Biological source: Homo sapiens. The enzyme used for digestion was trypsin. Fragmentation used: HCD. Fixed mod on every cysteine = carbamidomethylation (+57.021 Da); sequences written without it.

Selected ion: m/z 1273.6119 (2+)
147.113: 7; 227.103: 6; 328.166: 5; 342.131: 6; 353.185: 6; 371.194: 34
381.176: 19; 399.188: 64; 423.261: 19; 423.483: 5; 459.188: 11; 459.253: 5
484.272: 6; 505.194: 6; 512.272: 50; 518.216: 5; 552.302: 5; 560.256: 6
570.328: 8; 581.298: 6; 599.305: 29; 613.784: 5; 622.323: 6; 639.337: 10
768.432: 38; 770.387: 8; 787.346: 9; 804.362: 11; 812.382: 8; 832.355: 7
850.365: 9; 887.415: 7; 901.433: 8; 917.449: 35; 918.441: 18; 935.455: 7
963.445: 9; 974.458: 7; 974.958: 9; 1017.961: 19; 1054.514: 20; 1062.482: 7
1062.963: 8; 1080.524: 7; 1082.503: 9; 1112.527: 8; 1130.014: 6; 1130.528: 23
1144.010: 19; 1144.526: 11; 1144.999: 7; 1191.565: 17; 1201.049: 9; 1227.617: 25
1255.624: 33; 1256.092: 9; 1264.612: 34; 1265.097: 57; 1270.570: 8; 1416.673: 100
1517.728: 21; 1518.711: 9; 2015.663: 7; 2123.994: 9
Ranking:
1. [Gln->pyro-Glu]-QSSLLSSSGAQTPGAHHFMSEYLK | 0.99
Calculated mass: 2545.1907 Da
Intensity explained: 65%
Backbone bonds with an ion: 16 of 23
Protein: Mediator of RNA polymerase II transcription subunit 26 (MED26, O95402)
Protein's organism: Homo sapiens
Order not shown by the fragments: Q1-L4, G9-A10, P13-A15
Annotation: 147.11 [y1] | 423.26 [y3] | 552.30 [y4] | 639.34 [y5] | 770.39 [y6] | 917.45 [y7] | 1054.51 [y8] | 1191.57 [y9] | 1416.67 [y12] | 1517.73 [y13] | 887.42 [y16 2+] | 974.46 [y18 2+] | 1017.96 [y19 2+] | 399.19 [b4] | 512.27 [b5] | 599.31 [b6] | 901.43 [b10] | 1130.53 [b12] | 1062.48 [b21 2+] | 1144.01 [b22 2+] | 381.18 [b4-H2O] | 581.30 [b6-H2O] | 812.38 [b9-H2O] | 1112.53 [b12-H2O] | 371.19 [a4] | 1264.61 [p-H2O 2+] | 1265.10 [p-NH3 2+] | 974.96 [y18 2+ isotope]